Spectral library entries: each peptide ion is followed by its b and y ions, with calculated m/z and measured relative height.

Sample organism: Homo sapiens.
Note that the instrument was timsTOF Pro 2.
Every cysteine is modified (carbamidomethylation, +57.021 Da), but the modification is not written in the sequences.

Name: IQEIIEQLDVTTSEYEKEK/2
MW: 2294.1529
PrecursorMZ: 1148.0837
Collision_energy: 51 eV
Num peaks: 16
242.15 32 b(2)
371.19 100 b(3)
404.25 31 y(3)
484.28 10 b(4)
597.36 39 b(5)
696.36 10 y(5)
726.40 17 b(6)
854.46 34 b(7)
912.43 22 y(7)
967.55 15 b(8)
1013.48 33 y(8)
1114.53 32 y(9)
1213.59 9 y(10)
1282.69 25 b(11)
1328.62 27 y(11)
1698.81 16 y(14)

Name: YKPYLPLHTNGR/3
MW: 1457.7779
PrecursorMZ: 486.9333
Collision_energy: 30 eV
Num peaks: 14
292.17 58 b(2)
292.65 45 y(5)^2
346.18 32 y(3)
397.72 100 y(7)^2
447.23 58 y(4)
454.26 19 y(8)^2
535.79 10 y(9)^2
552.28 31 b(4)
584.29 50 y(5)
584.32 42 y(10)^2
697.37 49 y(6)
794.43 62 y(7)
907.51 25 y(8)
1070.57 33 y(9)

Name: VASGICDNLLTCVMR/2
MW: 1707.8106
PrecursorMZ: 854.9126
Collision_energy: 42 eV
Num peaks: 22
258.14 26 b(3)
306.16 49 y(2)
315.17 61 b(4)
405.23 28 y(3)
428.25 32 b(5)
565.26 15 y(4)
588.28 31 b(6)
666.31 100 y(5)
703.31 26 b(7)
779.39 74 y(6)
817.35 24 b(8)
892.47 20 y(7)
930.43 20 b(9)
1006.52 12 y(8)
1043.52 31 b(10)
1121.54 37 y(9)
1144.57 35 b(11)
1281.57 38 y(10)
1394.66 50 y(11)
1451.68 22 y(12)
1538.71 22 y(13)
1609.75 19 y(14)

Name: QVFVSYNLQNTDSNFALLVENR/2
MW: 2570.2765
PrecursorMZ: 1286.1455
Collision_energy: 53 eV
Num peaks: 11
418.20 86 y(3)
474.27 65 b(4)
517.27 91 y(4)
561.30 79 b(5)
630.36 100 y(5)
743.44 13 y(6)
838.41 95 b(7)
1079.55 68 b(9)
1162.62 67 y(10)
1277.65 87 y(11)
1378.70 61 y(12)